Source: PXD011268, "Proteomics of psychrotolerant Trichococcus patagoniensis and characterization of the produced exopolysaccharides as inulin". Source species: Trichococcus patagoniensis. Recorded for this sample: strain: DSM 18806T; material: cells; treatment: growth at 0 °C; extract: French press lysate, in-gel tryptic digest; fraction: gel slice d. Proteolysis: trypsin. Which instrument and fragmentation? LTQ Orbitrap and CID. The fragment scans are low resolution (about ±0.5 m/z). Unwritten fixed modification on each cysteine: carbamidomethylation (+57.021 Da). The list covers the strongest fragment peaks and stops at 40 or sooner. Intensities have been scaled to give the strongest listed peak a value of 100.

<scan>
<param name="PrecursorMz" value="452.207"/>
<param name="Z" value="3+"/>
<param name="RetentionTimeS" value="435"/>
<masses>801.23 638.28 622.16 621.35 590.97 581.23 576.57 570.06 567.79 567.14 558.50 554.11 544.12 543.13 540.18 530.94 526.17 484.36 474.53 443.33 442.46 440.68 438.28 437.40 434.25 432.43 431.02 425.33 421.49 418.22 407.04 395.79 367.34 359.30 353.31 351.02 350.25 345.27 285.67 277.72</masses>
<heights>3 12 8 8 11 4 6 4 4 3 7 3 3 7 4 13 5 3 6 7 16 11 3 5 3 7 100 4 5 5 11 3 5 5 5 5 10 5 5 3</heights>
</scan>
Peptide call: LRHM[+31.9898]YGM[+15.9949]NER - good
PTMs: dioxidation on M4 and oxidation on M7 | Elemental formula: C54H87N19O18S2 | Calculated monoisotopic mass: 1353.5918 Da | Explained intensity: 20% | Bonds covered: 9 of 9 | From protein: Small ribosomal subunit protein uS4 (rpsD, A0A2T5IR70) | Residues: 57-66 | Species: Trichococcus patagoniensis
Peak annotations: 418.22 y3; 622.16 y5; 543.13 y8++; 621.35 y9++; 407.04 b3; 570.06 b4; 367.34 b5++; 395.79 b6++; 526.17 b8++; 590.97 b9++